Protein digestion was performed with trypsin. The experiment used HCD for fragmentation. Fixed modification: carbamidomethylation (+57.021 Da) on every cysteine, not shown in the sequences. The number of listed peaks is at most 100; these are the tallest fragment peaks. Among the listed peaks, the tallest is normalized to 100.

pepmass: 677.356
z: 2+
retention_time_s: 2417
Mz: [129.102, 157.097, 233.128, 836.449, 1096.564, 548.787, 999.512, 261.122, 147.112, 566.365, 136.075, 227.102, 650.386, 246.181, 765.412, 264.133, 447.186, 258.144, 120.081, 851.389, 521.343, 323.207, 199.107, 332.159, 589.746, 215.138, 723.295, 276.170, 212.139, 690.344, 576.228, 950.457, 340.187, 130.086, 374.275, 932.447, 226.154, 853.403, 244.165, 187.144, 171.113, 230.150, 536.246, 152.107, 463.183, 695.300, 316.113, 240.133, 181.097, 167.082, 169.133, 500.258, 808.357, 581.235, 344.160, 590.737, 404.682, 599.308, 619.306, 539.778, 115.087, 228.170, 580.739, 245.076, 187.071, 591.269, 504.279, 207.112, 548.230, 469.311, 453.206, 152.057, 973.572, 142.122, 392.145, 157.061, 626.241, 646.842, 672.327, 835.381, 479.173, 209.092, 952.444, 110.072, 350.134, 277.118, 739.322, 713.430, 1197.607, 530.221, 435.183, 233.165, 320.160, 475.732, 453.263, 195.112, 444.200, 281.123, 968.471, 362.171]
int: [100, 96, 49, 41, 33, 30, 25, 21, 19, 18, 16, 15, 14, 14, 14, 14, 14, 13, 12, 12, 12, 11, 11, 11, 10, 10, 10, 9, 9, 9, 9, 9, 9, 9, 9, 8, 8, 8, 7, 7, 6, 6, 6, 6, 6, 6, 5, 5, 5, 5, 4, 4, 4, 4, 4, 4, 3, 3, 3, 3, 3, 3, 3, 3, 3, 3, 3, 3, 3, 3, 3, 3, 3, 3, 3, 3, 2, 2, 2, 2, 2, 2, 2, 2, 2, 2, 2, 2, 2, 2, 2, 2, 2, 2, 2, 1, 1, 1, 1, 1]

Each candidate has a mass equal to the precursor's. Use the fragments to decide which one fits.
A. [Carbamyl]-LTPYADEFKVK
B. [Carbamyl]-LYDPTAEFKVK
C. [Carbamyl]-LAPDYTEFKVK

A; [Carbamyl]-LTPYADEFKVK. b and y ion matches: 15 for A, 10 for B and 8 for C.

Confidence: almost certain, 99%
Fragment assignments: {"120.081": "immonium F", "129.102": "a1", "130.086": "y1-NH3", "136.075": "immonium Y", "147.112": "y1", "157.097": "b1", "171.113": "internal TP-CO", "181.097": "internal TP-H2O", "187.071": "internal AD", "199.107": "internal TP", "228.170": "y2-H2O", "230.150": "a2", "233.128": "internal PY-CO", "240.133": "b2-H2O", "245.076": "internal DE", "246.181": "y2", "258.144": "b2", "261.122": "internal PY", "276.170": "internal FK", "277.118": "internal EF", "316.113": "internal ADE", "332.159": "internal PYA", "344.160": "internal TPY-H2O", "350.134": "internal YAD", "362.171": "internal TPY", "374.275": "y3", "392.145": "internal DEF", "447.186": "internal PYAD", "463.183": "internal ADEF", "479.173": "internal YADE", "500.258": "y8++", "504.279": "internal EFKV", "521.343": "y4", "539.778": "y9-H2O++", "548.787": "y9++", "576.228": "internal PYADE", "599.308": "y10++", "650.386": "y5", "723.295": "internal PYADEF", "765.412": "y6", "836.449": "y7", "999.512": "y8", "1096.564": "y9", "1197.607": "y10"}